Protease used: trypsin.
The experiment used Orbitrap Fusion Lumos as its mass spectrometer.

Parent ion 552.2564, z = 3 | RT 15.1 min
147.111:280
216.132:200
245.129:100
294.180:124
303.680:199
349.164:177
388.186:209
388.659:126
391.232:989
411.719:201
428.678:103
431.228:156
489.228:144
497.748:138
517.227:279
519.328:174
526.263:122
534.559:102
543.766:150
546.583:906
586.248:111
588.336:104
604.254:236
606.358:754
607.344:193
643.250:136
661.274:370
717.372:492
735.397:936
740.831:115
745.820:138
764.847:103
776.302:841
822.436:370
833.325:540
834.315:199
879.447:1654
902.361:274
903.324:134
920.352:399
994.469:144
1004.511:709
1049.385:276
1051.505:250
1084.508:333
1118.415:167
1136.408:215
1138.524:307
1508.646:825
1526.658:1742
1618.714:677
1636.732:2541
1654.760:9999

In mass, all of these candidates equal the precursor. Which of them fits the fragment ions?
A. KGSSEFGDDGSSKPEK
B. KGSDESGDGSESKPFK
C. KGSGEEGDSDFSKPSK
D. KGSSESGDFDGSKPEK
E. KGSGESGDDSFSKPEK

B, namely KGSDESGDGSESKPFK. Match counts for b and y ions: 5 for A, 26 for B, 3 for C, 5 for D and 9 for E.

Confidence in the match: firm, 99%
Fragment annotation: y1+ 147.11 | y2+ 294.18 | y3+ 391.23 | y4+ 519.33 | y5+ 606.36 | y5++ 303.68 | y6+ 735.40 | y7+ 822.44 | y7++ 411.72 | y8+ 879.45 | y9+ 994.47 | y9++ 497.75 | y10+ 1051.51 | y10++ 526.26 | y11+ 1138.52 | y15+ 1526.66 | b4+ 388.19 | b5+ 517.23 | b6+ 604.25 | b7+ 661.27 | b8+ 776.30 | b8++ 388.66 | b9+ 833.33 | b10+ 920.35 | b11+ 1049.39 | b15+ 1508.65 | y8-H2O++ 431.23 | y9-NH3++ 489.23 | b6-H2O+ 586.25 | b10-H2O+ 902.36 | b10-NH3+ 903.32 | b12-H2O+ 1118.42 | b15-H2O++ 745.82 | parent-NH3+++ 546.58 | SK internal 216.13 | PF internal 245.13